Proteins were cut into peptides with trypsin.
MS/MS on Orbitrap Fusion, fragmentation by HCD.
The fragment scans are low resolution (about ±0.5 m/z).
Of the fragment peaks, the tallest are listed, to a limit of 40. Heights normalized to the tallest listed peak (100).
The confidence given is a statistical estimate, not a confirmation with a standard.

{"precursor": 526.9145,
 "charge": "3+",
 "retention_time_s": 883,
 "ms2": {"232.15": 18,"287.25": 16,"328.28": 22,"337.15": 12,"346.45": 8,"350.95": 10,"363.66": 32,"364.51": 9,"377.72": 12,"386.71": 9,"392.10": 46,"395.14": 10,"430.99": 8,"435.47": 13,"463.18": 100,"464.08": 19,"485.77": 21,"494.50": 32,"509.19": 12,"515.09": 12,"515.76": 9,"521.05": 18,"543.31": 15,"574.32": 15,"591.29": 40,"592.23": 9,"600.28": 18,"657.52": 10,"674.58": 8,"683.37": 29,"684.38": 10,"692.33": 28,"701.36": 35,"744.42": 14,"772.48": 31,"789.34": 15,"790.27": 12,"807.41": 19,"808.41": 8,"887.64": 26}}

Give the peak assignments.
{"y2": 232.15, "y3": 392.10, "y4": 463.18, "y5": 591.29, "y6": 692.33, "y7": 807.41, "b5": 543.31, "b6": 600.28, "b7": 701.36, "b8": 772.48, "b8++": 386.71, "b10++": 494.50, "b13++": 674.58, "y7-H2O": 789.34, "y8-H2O++": 430.99, "b7-H2O": 683.37, "b8-H2O++": 377.72, "b10-H2O++": 485.77, "precursor-H2O+++": 521.05, "y4 13C": 464.08, "y5 13C": 592.23, "b7-H2O 13C": 684.38, "y7 13C": 808.41}

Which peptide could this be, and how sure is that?
TRDLGGTADTQAC(cam)GR
Probability correct: 99%
Not ruled out: none found

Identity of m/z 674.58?
m/z 674.58, ion b13++, the first 13 residues (TRDLGGTADTQAC), charge 2+.

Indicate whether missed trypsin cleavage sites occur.
After R2; 1 in total.

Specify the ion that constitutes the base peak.
What appears at m/z 463.18 is y4, namely the last 4 residues (ACGR), charge 1+.